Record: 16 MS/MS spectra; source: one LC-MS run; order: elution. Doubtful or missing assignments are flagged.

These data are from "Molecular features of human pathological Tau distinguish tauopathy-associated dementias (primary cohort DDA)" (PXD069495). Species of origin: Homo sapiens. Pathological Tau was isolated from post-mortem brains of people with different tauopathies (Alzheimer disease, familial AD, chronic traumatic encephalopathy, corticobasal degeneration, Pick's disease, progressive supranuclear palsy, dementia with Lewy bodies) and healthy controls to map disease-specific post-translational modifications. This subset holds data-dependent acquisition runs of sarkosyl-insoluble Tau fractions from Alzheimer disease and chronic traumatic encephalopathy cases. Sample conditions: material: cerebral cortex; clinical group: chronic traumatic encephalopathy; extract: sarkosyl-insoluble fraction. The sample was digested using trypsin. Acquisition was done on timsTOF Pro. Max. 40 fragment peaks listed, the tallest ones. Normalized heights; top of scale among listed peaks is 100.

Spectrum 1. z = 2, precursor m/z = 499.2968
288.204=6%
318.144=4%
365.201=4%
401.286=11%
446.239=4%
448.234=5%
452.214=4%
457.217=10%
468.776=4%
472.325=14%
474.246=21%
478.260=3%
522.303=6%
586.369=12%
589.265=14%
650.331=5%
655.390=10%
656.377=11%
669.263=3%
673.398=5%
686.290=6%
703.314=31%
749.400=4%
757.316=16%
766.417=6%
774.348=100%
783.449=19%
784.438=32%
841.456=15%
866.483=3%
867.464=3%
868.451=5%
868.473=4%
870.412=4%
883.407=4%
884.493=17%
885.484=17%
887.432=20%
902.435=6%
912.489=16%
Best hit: IT[Dehydrated]QSNAILR (65%) or ITQS[Dehydrated]NAILR (20%)
Too few site-determining ions to place the modification firmly.
Interpreted peaks for the first candidate: 288.204 = y2 | 401.286 = y3 | 472.325 = y4 | 586.369 = y5 | 673.398 = y6 | 884.493 = y8 | 655.390 = y6-H2O | 656.377 = y6-NH3 | 783.449 = y7-H2O | 784.438 = y7-NH3 | 866.483 = y8-H2O | 867.464 = y8-NH3

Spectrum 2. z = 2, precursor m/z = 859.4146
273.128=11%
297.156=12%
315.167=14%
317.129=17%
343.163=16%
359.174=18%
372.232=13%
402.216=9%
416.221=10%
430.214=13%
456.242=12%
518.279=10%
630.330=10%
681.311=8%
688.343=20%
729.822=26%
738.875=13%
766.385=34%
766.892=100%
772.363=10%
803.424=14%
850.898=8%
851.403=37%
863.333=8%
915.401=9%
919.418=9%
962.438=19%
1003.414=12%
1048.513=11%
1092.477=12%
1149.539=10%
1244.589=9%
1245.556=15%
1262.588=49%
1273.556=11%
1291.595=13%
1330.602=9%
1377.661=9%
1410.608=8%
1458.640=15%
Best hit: AN[Deamidated]GVLNTEDREEEIK (85%)
Theoretical neutral mass: 1716.8166 Da
Interpreted peaks: 518.279 = y4 | 803.424 = y6 | 1262.588 = y10 | 688.343 = y11(2+) | 766.385 = y13(2+) | 343.163 = b4 | 456.242 = b5 | 915.401 = b9 | 1458.640 = b13 | 729.822 = b13(2+) | 1244.589 = y10-H2O | 1245.556 = y10-NH3 | 315.167 = a4 | 850.898 = p-NH3(2+)

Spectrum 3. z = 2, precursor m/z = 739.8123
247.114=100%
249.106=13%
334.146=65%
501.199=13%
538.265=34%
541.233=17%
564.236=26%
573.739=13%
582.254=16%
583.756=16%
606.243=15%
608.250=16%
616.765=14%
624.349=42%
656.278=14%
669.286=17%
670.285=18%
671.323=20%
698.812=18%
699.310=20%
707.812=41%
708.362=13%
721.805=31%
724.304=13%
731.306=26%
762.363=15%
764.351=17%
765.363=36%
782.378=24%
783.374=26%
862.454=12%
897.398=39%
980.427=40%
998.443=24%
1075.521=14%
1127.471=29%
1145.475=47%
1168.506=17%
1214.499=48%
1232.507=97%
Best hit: ESVHESIDTM[Oxidation]SPM (99%)
Theoretical neutral mass: 1477.6065 Da
Cleavage: one end was not made by the enzyme
Interpreted peaks: 247.114 = y2 | 334.146 = y3 | 582.254 = b5 | 669.286 = b6 | 782.378 = b7 | 897.398 = b8 | 998.443 = b9 | 1145.475 = b10 | 1232.507 = b11 | 616.765 = b11(2+) | 564.236 = b5-H2O | 764.351 = b7-H2O | 980.427 = b9-H2O | 1127.471 = b10-H2O | 1214.499 = b11-H2O | 656.278 = b12-H2O(2+) | 707.812 = p-CH4SO(2+) | 731.306 = p-NH3(2+)

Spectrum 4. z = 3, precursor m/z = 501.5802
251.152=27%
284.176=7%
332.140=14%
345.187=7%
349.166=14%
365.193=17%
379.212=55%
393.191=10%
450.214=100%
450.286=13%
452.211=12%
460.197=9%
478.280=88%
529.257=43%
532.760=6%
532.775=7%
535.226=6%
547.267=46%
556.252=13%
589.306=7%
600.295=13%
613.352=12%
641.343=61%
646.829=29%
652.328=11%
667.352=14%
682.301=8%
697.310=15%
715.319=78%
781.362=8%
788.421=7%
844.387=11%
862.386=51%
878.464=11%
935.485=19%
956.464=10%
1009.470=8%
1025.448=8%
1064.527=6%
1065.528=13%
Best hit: LHQVYFD[Dehydrated]APTC[Propionamide]R (50%) or LHQVYFDAPT[Dehydrated]C[Propionamide]R (10%)
Too few site-determining ions to place the modification firmly.
Interpreted peaks for the first candidate: 349.166 = y2 | 450.214 = y3 | 547.267 = y4 | 715.319 = y6 | 862.386 = y7 | 1025.448 = y8 | 251.152 = b2 | 379.212 = b3 | 478.280 = b4 | 641.343 = b5 | 788.421 = b6 | 956.464 = b8 | 332.140 = y2-NH3 | 529.257 = y4-H2O | 600.295 = y5-H2O | 697.310 = y6-H2O | 844.387 = y7-H2O | 450.286 = a4 | 365.193 = internal HQV

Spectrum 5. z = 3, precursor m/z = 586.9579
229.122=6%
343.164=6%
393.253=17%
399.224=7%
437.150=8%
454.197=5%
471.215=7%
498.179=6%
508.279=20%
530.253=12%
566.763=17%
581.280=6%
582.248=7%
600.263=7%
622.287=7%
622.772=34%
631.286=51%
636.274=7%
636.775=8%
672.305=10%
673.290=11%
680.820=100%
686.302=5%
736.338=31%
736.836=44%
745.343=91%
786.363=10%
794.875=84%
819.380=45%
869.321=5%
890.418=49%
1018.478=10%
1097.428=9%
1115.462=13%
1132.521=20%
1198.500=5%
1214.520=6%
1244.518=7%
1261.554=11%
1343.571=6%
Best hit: GIVEVENQAHC[Propionamide]DFVK (99%)
Theoretical neutral mass: 1757.8407 Da
Cleavage: one end was not made by the enzyme
Interpreted peaks: 393.253 = y3 | 508.279 = y4 | 819.380 = y6 | 890.418 = y7 | 1018.478 = y8 | 1132.521 = y9 | 566.763 = y9(2+) | 1261.554 = y10 | 631.286 = y10(2+) | 680.820 = y11(2+) | 745.343 = y12(2+) | 794.875 = y13(2+) | 530.253 = y13(3+) | 399.224 = b4 | 622.287 = y10-H2O(2+) | 622.772 = y10-NH3(2+) | 672.305 = y11-NH3(2+) | 736.338 = y12-H2O(2+) | 786.363 = y13-NH3(2+) | 581.280 = p-NH3(3+) | 343.164 = internal VEN | 437.150 = internal C[Propionamide]DF | 498.179 = internal AHC[Propionamide]D | 736.836 = y12-H2O(2+) M+1

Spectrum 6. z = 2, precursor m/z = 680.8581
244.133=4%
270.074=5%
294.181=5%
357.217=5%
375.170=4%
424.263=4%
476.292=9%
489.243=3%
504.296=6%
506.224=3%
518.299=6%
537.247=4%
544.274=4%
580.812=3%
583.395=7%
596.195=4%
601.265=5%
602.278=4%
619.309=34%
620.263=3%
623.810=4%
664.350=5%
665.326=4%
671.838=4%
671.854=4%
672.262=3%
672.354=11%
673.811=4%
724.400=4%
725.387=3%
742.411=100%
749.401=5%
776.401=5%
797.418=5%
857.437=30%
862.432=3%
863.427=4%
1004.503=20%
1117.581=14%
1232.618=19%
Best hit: unassigned

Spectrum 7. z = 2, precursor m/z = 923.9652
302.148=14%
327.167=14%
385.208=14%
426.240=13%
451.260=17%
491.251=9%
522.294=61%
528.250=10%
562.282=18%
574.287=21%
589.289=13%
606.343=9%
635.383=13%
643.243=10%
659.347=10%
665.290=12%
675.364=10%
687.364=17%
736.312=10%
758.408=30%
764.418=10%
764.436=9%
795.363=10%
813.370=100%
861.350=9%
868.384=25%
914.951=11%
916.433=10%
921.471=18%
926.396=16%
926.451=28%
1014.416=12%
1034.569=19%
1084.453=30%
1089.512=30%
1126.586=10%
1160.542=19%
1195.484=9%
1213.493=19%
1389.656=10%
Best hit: PVYVDLAYIPNHC[Propionamide]SGK (90%)
Theoretical neutral mass: 1845.9084 Da
Cleavage: one end was not made by the enzyme
Interpreted peaks: 813.370 = y7 | 926.451 = y8 | 1089.512 = y9 | 1160.542 = y10 | 574.287 = b5 | 687.364 = b6 | 758.408 = b7 | 921.471 = b8 | 795.363 = y7-H2O | 914.951 = p-H2O(2+) | 491.251 = internal YVDL

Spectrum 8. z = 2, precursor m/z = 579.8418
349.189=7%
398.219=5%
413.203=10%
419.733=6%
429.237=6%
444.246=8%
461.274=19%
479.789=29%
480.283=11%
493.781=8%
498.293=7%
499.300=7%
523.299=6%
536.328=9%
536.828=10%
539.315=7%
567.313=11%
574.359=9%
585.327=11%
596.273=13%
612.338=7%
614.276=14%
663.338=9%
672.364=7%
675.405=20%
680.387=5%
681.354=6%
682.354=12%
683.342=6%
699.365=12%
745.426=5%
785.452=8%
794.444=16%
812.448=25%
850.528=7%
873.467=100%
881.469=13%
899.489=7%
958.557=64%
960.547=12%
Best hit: SLLT[Dehydrated]STINSIK (50%) or SLLTS[Dehydrated]TINSIK (35%)
Too few site-determining ions to place the modification firmly.
Interpreted peaks for the first candidate: 461.274 = y4 | 574.359 = y5 | 675.405 = y6 | 958.557 = y9 | 479.789 = y9(2+) | 536.328 = y10(2+) | 585.327 = b6 | 812.448 = b8 | 899.489 = b9 | 444.246 = y4-NH3 | 567.313 = b6-H2O | 794.444 = b8-H2O | 881.469 = b9-H2O | 536.828 = y10(2+) M+1

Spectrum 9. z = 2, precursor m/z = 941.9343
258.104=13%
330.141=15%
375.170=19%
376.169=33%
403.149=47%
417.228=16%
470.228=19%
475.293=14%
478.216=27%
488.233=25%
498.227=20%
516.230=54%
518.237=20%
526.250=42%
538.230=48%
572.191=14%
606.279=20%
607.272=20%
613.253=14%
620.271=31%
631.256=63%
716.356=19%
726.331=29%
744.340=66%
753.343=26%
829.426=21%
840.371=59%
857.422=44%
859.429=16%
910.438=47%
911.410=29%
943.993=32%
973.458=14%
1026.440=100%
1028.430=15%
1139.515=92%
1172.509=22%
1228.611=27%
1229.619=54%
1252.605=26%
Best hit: SAEDLDLLN[Deamidated]ASFQDESK (99%)
Theoretical neutral mass: 1881.8480 Da
Interpreted peaks: 478.216 = y4 | 606.279 = y5 | 753.343 = y6 | 840.371 = y7 | 911.410 = y8 | 1026.440 = y9 | 1139.515 = y10 | 1252.605 = y11 | 403.149 = b4 | 516.230 = b5 | 631.256 = b6 | 744.340 = b7 | 857.422 = b8 | 498.227 = b5-H2O | 613.253 = b6-H2O | 726.331 = b7-H2O | 488.233 = a5 | 829.426 = a8

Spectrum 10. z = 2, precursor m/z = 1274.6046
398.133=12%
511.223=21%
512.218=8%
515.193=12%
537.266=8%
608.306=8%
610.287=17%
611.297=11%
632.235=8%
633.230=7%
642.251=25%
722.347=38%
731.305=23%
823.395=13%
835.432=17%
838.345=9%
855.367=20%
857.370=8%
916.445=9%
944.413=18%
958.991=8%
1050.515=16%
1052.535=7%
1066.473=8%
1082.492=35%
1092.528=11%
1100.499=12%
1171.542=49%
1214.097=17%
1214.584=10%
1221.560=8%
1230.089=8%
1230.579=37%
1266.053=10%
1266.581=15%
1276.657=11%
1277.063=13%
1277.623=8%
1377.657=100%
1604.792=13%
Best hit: [Formyl]-GSDC[Propionamide]GIVNVNIPTSGAEIGGAFGGEK (25%) or GS[Formyl]DC[Propionamide]GIVNVNIPTSGAEIGGAFGGEK (10%)
Too few site-determining ions to place the modification firmly.
Interpreted peaks for the first candidate: 537.266 = y5 | 608.306 = y6 | 722.347 = y8 | 835.432 = y9 | 1092.528 = y12 | 1377.657 = y15 | 1604.792 = y17 | 958.991 = y20(2+) | 632.235 = b6 | 731.305 = b7 | 944.413 = b9 | 1171.542 = b11

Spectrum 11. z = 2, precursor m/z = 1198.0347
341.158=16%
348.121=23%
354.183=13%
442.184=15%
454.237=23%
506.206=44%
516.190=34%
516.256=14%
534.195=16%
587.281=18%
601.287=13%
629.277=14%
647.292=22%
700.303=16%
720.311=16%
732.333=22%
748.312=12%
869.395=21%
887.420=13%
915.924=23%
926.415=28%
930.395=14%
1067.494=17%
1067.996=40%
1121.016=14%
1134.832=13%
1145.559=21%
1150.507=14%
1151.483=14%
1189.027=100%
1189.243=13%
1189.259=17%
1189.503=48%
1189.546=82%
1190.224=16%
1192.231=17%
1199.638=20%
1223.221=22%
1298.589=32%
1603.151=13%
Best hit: EMSWIADTYASTIGHYDINAH (99%)
Theoretical neutral mass: 2394.0587 Da
Cleavage: one end was not made by the enzyme
Interpreted peaks: 341.158 = y3 | 454.237 = y4 | 732.333 = y6 | 869.395 = y7 | 926.415 = y8 | 1298.589 = y12 | 1067.996 = y19(2+) | 348.121 = b3 | 534.195 = b4 | 647.292 = b5 | 516.190 = b4-H2O | 629.277 = b5-H2O | 700.303 = b6-H2O | 1150.507 = b10-H2O | 506.206 = a4 | 1189.027 = p-H2O(2+) | 1189.503 = p-NH3(2+)

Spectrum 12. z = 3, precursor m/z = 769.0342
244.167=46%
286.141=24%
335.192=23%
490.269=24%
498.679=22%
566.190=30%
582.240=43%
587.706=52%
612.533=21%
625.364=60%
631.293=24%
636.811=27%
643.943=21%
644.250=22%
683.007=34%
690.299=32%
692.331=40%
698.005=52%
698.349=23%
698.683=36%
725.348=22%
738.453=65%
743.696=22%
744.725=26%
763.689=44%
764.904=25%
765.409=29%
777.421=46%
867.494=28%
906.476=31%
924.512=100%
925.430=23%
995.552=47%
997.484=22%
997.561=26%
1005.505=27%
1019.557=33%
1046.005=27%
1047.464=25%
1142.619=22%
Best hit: DVPVAEEVSALFAGELNPVAPK and an iron(III) ion in place of three protons (+52.911 Da), position not fixed by the fragments (40%)
Interpreted peaks: 244.167 = y2 | 625.364 = y6 | 738.453 = y7 | 867.494 = y8 | 924.512 = y9 | 995.552 = y10 | 1142.619 = y11 | 997.484 = y19(2+) | 1046.005 = y20(2+)

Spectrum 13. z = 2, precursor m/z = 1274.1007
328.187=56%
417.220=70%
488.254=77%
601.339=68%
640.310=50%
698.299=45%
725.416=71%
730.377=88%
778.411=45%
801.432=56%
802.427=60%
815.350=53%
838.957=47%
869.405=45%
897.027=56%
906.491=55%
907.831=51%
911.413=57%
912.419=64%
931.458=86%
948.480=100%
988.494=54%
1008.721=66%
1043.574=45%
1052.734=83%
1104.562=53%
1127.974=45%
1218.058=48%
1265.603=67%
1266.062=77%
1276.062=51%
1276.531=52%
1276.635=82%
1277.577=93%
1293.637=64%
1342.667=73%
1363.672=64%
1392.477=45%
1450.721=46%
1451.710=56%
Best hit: LYSTSIDMWSAGC[Propionamide]IFAELANAGR (90%)
Theoretical neutral mass: 2546.1934 Da
Interpreted peaks: 417.220 = y4 | 488.254 = y5 | 601.339 = y6 | 730.377 = y7 | 801.432 = y8 | 948.480 = y9 | 1363.672 = y13 | 1450.721 = y14 | 911.413 = b8 | 931.458 = y9-NH3 | 1043.574 = y10-H2O | 1265.603 = p-NH3(2+) | 912.419 = b8 M+1

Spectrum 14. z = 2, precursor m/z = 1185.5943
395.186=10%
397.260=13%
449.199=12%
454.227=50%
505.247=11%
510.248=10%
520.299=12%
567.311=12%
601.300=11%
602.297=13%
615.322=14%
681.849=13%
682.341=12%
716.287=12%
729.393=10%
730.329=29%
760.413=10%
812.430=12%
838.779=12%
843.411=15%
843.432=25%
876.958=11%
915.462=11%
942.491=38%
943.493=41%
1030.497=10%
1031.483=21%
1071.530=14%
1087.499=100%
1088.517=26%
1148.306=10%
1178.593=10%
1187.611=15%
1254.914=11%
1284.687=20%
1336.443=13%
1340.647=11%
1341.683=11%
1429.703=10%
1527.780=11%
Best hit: DPAGIFELVELVGN[Deamidated]GTYGQVYK (75%)
Interpreted peaks: 915.462 = y8 | 1030.497 = y9 | 1087.499 = y10 | 1527.780 = y14 | 454.227 = b5 | 601.300 = b6 | 730.329 = b7 | 843.432 = b8 | 942.491 = b9 | 1071.530 = b10 | 812.430 = y15-NH3(2+) | 943.493 = b9 M+1

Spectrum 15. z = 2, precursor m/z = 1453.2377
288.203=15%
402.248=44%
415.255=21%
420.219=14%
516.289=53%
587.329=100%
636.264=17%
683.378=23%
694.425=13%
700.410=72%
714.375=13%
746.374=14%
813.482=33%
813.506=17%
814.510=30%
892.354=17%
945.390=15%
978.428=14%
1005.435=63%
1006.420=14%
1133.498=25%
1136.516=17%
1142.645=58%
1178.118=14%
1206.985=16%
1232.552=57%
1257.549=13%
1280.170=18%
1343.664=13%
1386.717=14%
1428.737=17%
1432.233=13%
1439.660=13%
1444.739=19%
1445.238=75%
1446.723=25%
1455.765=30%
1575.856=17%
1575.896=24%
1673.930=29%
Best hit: TC[Propionamide]ATDTNNIQVVFDAVTDIIIANNLR (90%)
Theoretical neutral mass: 2904.4651 Da
Cleavage: one end was not made by the enzyme
Interpreted peaks: 288.203 = y2 | 402.248 = y3 | 516.289 = y4 | 587.329 = y5 | 700.410 = y6 | 813.506 = y7 | 1142.645 = y10 | 1673.930 = y15 | 1280.170 = y23(2+) | 892.354 = b8 | 1005.435 = b9 | 1133.498 = b10 | 1232.552 = b11 | 683.378 = y6-NH3 | 1444.739 = p-NH3(2+)

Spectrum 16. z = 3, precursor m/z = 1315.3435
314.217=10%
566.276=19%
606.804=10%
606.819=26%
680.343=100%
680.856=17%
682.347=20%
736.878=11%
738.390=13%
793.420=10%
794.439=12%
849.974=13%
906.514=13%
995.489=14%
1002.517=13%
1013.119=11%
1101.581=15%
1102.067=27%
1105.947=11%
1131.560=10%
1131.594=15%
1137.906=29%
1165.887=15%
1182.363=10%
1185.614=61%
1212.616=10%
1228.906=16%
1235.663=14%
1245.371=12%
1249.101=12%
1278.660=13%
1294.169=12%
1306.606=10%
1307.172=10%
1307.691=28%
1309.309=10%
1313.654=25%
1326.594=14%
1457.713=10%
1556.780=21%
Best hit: FVDVLGLEEESLGSVPAPAC[Trioxidation]ALLLLFPLTAQHENFR (35%)
Interpreted peaks: 1212.616 = y10 | 606.804 = y10(2+) | 680.343 = y11(2+) | 736.878 = y12(2+) | 793.420 = y13(2+) | 849.974 = y14(2+) | 906.514 = y15(2+) | 1101.581 = y19(2+) | 1185.614 = y21(2+) | 1278.660 = y23(2+) | 1307.172 = y24(2+) | 1002.517 = b9 | 1131.560 = b10 | 1313.654 = b12-H2O | 1457.713 = b14-H2O | 1556.780 = b15-H2O